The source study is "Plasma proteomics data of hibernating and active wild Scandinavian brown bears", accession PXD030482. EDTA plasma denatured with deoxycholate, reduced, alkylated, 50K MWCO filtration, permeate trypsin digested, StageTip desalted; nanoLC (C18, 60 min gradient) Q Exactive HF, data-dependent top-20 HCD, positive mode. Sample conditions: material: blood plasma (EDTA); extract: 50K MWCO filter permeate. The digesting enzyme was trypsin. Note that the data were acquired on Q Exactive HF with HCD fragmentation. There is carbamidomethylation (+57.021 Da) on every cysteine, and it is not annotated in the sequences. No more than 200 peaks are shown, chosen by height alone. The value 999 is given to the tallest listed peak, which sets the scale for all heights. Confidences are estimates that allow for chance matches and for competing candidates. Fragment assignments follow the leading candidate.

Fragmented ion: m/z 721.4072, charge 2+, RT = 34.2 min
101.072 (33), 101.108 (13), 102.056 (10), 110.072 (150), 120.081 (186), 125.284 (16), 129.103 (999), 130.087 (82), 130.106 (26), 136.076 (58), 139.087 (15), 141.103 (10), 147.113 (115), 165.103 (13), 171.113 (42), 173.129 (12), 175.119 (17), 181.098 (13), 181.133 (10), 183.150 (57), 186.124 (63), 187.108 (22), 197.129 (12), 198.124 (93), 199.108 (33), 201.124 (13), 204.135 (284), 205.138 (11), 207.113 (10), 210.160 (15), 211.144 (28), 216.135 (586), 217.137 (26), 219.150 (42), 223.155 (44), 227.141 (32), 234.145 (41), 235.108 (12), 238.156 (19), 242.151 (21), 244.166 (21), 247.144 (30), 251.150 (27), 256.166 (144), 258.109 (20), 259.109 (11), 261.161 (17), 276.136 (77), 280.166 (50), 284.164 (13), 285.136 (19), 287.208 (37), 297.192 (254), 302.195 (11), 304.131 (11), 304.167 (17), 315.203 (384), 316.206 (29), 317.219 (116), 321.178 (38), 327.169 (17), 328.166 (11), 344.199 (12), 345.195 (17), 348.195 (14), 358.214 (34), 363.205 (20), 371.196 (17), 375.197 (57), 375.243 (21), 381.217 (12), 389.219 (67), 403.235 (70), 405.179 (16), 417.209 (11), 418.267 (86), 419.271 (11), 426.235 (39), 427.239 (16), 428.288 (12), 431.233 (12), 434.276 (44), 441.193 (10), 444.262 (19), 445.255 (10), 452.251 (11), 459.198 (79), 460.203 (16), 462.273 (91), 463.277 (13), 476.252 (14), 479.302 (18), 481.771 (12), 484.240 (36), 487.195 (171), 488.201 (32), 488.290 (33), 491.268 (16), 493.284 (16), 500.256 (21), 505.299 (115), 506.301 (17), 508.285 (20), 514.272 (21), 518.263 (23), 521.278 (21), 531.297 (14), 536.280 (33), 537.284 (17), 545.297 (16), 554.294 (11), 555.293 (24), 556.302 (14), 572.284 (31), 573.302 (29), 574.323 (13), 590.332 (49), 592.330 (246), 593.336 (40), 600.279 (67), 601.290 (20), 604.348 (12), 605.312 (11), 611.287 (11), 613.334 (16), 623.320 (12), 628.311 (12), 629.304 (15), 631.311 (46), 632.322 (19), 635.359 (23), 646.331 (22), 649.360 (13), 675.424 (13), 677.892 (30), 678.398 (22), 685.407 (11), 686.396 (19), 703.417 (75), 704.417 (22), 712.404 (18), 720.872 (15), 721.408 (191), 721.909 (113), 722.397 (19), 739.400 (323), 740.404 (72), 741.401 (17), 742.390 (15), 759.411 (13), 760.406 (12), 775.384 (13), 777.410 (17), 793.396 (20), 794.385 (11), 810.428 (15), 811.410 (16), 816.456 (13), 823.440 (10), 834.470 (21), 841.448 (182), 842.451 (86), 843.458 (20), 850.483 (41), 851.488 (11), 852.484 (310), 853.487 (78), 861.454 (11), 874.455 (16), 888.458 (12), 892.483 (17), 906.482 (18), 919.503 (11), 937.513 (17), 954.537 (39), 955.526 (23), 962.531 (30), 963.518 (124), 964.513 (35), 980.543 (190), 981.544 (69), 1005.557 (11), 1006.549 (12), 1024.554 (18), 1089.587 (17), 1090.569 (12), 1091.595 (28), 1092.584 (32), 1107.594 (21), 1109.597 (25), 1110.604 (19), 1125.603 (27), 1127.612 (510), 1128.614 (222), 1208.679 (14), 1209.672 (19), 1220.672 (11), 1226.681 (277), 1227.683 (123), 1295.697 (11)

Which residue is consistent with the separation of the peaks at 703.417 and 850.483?
The spacing comes out at 147.066. That corresponds to phenylalanine (F), residue mass 147.068.

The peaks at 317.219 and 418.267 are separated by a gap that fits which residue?
A residue mass of 101.048, that of threonine (T), matches the observed gap of 101.048.

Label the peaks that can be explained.
y1-H2O	129.103
b2	216.135
y10	1127.612
b3	315.203
y7	739.400
y8	852.484
y2	204.135
y11	1226.681
b3-H2O	297.192
y6	592.330
y10 M+1	1128.614
precursor 2+	721.408
y9	980.543
imm. F	120.081
y9-NH3	963.518
y11 M+1	1227.683
y3	317.219
y1	147.113
y5	505.299
precursor 2+ M+1	721.909
b2-H2O	198.124
b4	462.273
y4	418.267
y1-NH3	130.087
y8 M+1	853.487
int FQ	276.136
b6	703.417
y7 M+1	740.404
y9 M+1	981.544
int FQL	389.219
y2-H2O	186.124
b5	590.332
a4	434.276
int LG	171.113
int VF-CO	219.150
b7	850.483
y6 M+1	593.336
a3	287.208
y9-NH3 M+1	964.513
imm. Q	101.072
b2-NH3	199.108
int VFQL	488.290
y12 2+	677.892
y9-H2O	962.531
int VF	247.144
b5-NH3	573.302
b3 M+1	316.206
b10	1125.603
y1-H2O M+1	130.106
b2 M+1	217.137
y10-H2O	1109.597
y2-NH3	187.108
y12 2+ M+1	678.398
b6 M+1	704.417
b10-H2O	1107.594
y8-H2O	834.470
int QL	242.151
b4-H2O	444.262
y10-H2O M+1	1110.604
y11-H2O M+1	1209.672
b9	1024.554
precursor-H2O 2+	712.404
int LF	261.161
b8	937.513
y5 M+1	506.301
y7 M+2	741.401
int QLFS	476.252
int LFS	348.195
y11-H2O	1208.679
b4 M+1	463.277
y6-H2O	574.323
a6	675.424
imm. K	101.108
y9-H2O 2+	481.771
int FS	235.108
b8-H2O	919.503
y4 M+1	419.271
b6-H2O	685.407
b7 M+1	851.488
b11-H2O	1220.672
b12	1295.697
b10-H2O 2+	554.294
y2 M+1	205.138
int FS-CO	207.113

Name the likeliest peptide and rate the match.
SKVFQLFSSTLGK (almost certain, 99%)